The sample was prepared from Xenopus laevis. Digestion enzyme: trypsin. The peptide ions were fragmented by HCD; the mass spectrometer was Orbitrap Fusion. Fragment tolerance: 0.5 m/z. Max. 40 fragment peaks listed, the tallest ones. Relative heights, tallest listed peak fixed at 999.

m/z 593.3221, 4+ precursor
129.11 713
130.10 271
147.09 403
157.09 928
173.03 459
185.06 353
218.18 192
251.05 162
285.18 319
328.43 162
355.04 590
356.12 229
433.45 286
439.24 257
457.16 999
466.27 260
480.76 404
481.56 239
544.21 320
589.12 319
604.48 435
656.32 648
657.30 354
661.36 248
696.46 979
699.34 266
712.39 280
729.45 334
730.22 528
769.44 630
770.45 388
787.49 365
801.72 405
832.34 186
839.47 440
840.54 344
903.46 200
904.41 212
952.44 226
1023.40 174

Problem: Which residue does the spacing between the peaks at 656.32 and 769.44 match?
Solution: Delta = 113.12; match: leucine or isoleucine (L/I) (residue mass 113.08).

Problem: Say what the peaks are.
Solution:
y1 +K	147.09
y2 +A	218.18
y5^2 +THL	285.18
y6 +S	656.32
y7 +I	769.44
y16^2	904.41
y19^3 +TDY	729.45
b2 +AL	185.06
b12^2	696.46
b14^2 +PI	801.72
b17^2 +IST	952.44
y1-H2O	129.11
a2	157.09
prec-H2O^4	589.12
y6 isotope	657.30
y7 isotope	770.45

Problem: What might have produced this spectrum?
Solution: ALTDYKAELRDDPIISTHLAK [99%]